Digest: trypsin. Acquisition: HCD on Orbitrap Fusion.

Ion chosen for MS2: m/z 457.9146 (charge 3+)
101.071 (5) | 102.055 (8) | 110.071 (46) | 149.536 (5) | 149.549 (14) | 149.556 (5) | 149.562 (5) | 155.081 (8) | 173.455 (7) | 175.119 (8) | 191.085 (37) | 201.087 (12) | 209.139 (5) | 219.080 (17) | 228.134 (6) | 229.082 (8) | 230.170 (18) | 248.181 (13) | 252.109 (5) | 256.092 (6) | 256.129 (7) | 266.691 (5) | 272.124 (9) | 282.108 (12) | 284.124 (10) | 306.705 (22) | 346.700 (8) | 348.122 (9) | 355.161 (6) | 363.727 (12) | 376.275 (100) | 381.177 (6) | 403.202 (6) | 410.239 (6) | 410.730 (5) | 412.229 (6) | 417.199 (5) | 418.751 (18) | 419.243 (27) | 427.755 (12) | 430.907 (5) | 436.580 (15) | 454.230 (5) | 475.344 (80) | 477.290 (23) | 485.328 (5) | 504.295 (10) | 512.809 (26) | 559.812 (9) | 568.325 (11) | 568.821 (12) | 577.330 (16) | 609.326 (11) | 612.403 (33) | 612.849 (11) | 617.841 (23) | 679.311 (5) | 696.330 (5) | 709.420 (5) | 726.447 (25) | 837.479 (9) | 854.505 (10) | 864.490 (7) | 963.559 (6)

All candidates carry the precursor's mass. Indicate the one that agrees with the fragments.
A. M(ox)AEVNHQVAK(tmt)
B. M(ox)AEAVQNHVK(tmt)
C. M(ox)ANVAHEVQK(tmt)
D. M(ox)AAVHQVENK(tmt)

Result: B, M(ox)AEAVQNHVK(tmt).

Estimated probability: 99%
Fragment matches: 101.071 [immonium Q], 102.055 [immonium E], 110.071 [immonium H], 155.081 [b2-CH4SO], 191.085 [a2], 201.087 [AE internal], 219.080 [b2], 228.134 [VQ internal], 230.170 [cleaved tag], 252.109 [NH internal], 272.124 [AEA internal], 284.124 [b3-CH4SO], 306.705 [y3^2], 348.122 [b3], 355.161 [b4-CH4SO], 363.727 [y4^2], 376.275 [y1], 419.243 [y5-NH3^2], 427.755 [y5^2], 436.580 [parent-CH4SO^3], 454.230 [b5-CH4SO], 475.344 [y2], 477.290 [y6^2], 504.295 [y7-NH3^2], 512.809 [y7^2], 568.325 [y8-H2O^2], 568.821 [y8-NH3^2], 577.330 [y8^2], 612.403 [y3], 612.849 [y9^2], 696.330 [b7-CH4SO], 709.420 [y4-NH3], 726.447 [y4], 837.479 [y5-NH3], 854.505 [y5]